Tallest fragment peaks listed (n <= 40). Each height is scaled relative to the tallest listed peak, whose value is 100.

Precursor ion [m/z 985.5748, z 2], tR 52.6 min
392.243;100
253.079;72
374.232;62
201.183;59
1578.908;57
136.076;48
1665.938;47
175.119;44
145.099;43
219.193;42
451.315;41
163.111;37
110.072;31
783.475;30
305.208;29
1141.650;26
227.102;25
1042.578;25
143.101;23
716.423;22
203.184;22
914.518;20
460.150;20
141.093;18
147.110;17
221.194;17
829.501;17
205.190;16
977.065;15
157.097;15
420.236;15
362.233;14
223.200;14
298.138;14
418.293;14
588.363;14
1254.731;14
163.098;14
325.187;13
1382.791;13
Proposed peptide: [iTRAQ8plex]-SPVQLVQMPAVIVER
Reliability: 99%
Molecular formula: C81[13C]7H152N23[15N]O24S
Monoisotopic mass: 1969.1337 Da
Cleavages seen: 8 of 14
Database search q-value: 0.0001
Species: Penaeus vannamei
Precursor neutral mass: 1969.135 Da
Stretches of unproven order: P2-V3, P9-E14
Matched peaks:
ion	m/z
y1+	175.119
internal-PVQ	325.187
b1+	392.243
b3+	588.363
b4+	716.423
y7+	783.475
b5+	829.501
y8+	914.518
precursor-NH3++	977.065
y9+	1042.578
y10+	1141.650
y11+	1254.731
y12+	1382.791
y14+	1578.908

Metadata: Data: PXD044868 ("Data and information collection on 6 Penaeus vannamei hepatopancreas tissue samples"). Source organism: Penaeus vannamei. Recorded for this sample: material: hepatopancreas; treatment: white spot syndrome virus infection; time: 12 h post infection. Proteolysis was carried out with trypsin. Measured on Q Exactive HF.